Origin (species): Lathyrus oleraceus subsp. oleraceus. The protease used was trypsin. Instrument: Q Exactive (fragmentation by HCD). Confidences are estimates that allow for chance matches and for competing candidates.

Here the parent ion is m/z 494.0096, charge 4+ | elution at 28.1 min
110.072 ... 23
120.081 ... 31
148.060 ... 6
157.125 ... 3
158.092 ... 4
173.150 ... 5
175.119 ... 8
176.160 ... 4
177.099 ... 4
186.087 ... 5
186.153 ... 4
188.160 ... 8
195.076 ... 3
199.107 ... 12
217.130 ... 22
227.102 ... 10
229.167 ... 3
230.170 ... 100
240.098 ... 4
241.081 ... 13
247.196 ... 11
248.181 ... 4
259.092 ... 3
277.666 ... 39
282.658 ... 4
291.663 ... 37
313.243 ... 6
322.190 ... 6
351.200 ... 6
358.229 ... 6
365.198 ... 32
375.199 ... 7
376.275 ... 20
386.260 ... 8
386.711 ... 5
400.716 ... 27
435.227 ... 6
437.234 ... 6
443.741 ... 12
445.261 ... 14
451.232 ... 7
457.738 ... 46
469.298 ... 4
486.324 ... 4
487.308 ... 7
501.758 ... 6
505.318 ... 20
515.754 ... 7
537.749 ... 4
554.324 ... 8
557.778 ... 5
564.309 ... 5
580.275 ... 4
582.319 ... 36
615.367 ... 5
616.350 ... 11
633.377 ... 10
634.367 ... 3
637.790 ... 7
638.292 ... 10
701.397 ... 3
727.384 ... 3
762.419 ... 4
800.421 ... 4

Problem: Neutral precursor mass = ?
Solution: Taking the proton mass 1.00728 off the m/z and then multiplying by 4 gives 1972.009 Da.

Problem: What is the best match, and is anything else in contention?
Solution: (+229.16)-QSHFANAEPEQK(+229.16)E
Confidence: secure

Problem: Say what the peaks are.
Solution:
- y1, 148.06
- y2, 505.32
- y3, 633.38
- y4, 762.42
- b1, 358.23
- b2, 445.26
- b3, 582.32
- b3²⁺, 291.66
- b4²⁺, 365.20
- b5, 800.42
- b5²⁺, 400.72
- b6²⁺, 457.74
- b8²⁺, 557.78
- y2-H2O, 487.31
- y3-H2O, 615.37
- y3-NH3, 616.35
- b3-H2O, 564.31
- b3-H2O²⁺, 282.66
- a3, 554.32
- int(AN-CO), 158.09
- int(AN), 186.09
- int(EP-CO), 199.11
- int(EP), 227.10
- int(QK(+229.16)), 486.32
- Imm-H, 110.07
- Imm-F, 120.08
- tag ion, 230.17